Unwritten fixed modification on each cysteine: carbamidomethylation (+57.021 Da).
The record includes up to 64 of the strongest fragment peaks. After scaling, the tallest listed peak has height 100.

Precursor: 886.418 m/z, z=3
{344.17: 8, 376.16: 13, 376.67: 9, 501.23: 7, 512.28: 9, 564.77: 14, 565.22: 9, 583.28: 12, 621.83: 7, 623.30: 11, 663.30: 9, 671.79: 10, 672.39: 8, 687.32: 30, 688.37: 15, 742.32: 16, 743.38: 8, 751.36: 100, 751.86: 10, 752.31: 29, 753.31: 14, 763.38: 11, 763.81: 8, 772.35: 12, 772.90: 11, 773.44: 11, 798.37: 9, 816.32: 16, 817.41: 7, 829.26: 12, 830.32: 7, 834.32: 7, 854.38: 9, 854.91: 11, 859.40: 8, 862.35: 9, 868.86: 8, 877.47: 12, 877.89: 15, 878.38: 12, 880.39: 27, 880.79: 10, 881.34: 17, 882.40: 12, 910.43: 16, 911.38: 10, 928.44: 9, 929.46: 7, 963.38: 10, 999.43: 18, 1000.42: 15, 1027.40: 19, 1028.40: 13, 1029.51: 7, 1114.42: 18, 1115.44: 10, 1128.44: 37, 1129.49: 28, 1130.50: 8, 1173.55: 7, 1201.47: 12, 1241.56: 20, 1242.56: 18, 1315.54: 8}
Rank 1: AYHEQ[+0.9840]LSVAEITNATFEPASMMSK as its M+1 isotope - 85%; or none of these - 15%
PTMs: deamidation on Q5 | Monoisotopic mass: 2655.2197 Da | Cleavages seen: 8 of 23
Marked peaks: y7 (751.36); y10 (1128.44); y8 (880.39); y9 (1027.40); y9 M+1 (1028.40); y7(2+) (376.16); y5 (583.28); y5-H2O or b10(2+) (565.22); b12-H2O(2+) (663.30); y8-H2O or y23(3+) (862.35); b12(2+) (672.39); a3 (344.17); b4 (501.23); b11(2+) (621.83)

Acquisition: The peptides come from proteins digested with trypsin. Mass spectrometer used: Orbitrap Fusion. Fragment m/z values are accurate only to about 0.5.